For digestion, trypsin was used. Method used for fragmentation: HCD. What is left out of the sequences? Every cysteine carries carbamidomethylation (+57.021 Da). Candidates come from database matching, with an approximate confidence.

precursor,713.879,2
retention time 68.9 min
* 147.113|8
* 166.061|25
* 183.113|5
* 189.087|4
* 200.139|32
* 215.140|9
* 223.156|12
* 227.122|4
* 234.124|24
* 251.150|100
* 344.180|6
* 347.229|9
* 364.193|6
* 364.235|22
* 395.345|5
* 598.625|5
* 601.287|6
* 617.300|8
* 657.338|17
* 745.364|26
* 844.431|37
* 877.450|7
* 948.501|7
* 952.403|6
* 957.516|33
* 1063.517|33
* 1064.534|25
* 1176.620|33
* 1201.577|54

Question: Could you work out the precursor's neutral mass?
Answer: The m/z less the proton mass (1.00728), all multiplied by 2, is 1425.743 Da.

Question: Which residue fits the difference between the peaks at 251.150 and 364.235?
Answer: The interval measures 113.085 and matches leucine or isoleucine (L/I), residue mass 113.084.

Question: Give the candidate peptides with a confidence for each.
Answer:
1) LHLDATAGDSVTVK: 0.99

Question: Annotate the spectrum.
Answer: 147.113 y_1+; 347.229 y_3+; 948.501 y_10+; 1063.517 y_11+; 1176.620 y_12+; 657.338 y_13++; 251.150 b_2+; 364.235 b_3+; 223.156 a_2+

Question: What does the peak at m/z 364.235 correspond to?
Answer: m/z 364.235, ion b_3+, the first 3 residues (LHL), charge 1+.